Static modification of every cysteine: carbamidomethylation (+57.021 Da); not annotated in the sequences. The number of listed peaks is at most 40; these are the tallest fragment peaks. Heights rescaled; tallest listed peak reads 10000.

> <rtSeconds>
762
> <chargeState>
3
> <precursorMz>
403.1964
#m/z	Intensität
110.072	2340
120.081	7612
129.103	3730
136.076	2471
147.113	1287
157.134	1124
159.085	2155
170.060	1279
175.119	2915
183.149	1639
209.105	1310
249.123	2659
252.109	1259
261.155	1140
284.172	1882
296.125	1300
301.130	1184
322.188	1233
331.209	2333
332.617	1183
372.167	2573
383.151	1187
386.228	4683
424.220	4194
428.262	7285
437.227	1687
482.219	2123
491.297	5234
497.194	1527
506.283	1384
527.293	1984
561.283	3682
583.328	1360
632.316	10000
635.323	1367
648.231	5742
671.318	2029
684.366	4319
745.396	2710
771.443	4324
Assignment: FEDAIAHYNK (confidence 99%)
Modified residues: none | Chemical formula: C55H78N14O17 | Precursor mass error: +0.4 ppm | Share of listed intensity explained: 41% | Cleavages seen: 6 of 9 | Precursor neutral mass: 1206.567 Da | Stretches of unproven order: F1-A4
Peak identities:
  147.11 y1+
  261.16 y2+
  424.22 y3+
  561.28 y4+
  632.32 y5+
  745.40 y6+
  129.10 y1-H2O+
  249.12 a2+
  322.19 internal IAH
  372.17 internal AHY
  110.07 immonium H
  120.08 immonium F
  136.08 immonium Y

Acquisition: Species of origin: Polytomella sp. SAG 198.80. Protein cleavage by trypsin. The spectra were recorded on Q Exactive HF.